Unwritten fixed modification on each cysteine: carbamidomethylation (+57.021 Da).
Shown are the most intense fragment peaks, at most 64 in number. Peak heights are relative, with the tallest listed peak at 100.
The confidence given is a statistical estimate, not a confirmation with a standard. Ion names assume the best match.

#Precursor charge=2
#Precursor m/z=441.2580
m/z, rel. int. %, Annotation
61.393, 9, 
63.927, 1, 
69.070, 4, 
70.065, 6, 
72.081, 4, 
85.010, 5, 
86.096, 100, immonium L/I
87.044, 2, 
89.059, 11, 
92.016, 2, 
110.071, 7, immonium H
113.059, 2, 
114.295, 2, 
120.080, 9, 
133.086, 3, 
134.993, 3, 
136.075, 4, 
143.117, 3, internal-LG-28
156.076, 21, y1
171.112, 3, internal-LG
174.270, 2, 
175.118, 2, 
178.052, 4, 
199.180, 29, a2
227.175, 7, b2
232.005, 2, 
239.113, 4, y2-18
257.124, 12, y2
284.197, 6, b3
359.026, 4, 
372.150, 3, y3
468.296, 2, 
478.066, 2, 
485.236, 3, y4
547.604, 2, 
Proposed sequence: ILGLLDTH
Probability correct: 99%
Other candidates: nothing close
Modified residues: none | Monoisotopic mass: 880.5018 Da | Precursor error: -0.4 ppm | Explained intensity: 70% | Protein match: Elongation factor 1-gamma (Eef1g, Q9D8N0) | Residues: 138-145 | Protein's organism: Mus musculus | Observed mass: 880.501 Da | Order not shown by the fragments: none

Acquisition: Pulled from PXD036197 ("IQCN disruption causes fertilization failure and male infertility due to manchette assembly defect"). The sample comes from Mus musculus. Experimental condition: strain: C57BL/6J; material: testis; time: 8 weeks of age; extract: calmodulin immunoprecipitation eluate. Peptides were produced with trypsin as the protease. Data acquired on Q Exactive HF. Multiply charged fragments may be listed at their singly charged m/z, since the data were charge-deconvoluted.